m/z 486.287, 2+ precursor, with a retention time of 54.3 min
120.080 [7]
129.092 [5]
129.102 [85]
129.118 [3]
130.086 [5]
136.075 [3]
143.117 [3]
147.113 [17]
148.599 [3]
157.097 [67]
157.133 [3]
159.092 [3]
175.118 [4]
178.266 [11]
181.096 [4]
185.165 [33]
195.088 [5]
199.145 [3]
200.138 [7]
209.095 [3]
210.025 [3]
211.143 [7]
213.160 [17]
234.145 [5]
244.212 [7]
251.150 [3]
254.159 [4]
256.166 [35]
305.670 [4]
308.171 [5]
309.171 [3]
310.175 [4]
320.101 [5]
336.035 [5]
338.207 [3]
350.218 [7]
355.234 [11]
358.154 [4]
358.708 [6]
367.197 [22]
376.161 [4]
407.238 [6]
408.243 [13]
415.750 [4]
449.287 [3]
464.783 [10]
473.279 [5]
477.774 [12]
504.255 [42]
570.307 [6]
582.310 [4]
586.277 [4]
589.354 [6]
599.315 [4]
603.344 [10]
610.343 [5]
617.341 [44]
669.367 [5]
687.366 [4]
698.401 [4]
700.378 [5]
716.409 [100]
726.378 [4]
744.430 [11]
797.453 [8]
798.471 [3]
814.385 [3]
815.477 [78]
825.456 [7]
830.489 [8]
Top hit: (+43.01)-IVVLHGYK
Assignment confidence: medium
Precursor neutral mass: 970.559 Da
What each peak is: y6 (716.409), a1 (129.102), y7 (815.477), b1 (157.097), y5 (617.341), y4 (504.255), b2 (256.166), int VL-CO (185.165), y3 (367.197), int VL (213.160), y1 (147.113), y7++ (408.243), parent-NH3++ (477.774), b3 (355.234), b7 (825.456), int VLH (350.218), int VLHG (407.238), y6++ (358.708), int LHG (308.171), int HG (195.088), y1-NH3 (130.086), y2 (310.175), int LH (251.150), y5++ (309.171), int VVLH (449.287), imm(Y) (136.075), int VV (199.145)

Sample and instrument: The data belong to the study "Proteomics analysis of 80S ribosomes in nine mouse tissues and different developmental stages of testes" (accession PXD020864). Species sampled: Mus musculus. Sample details: material: liver; time: adult; extract: 80S ribosome (monosome) proteins. Cleavage enzyme: trypsin. Note that the data were acquired on Orbitrap Fusion Lumos with HCD fragmentation.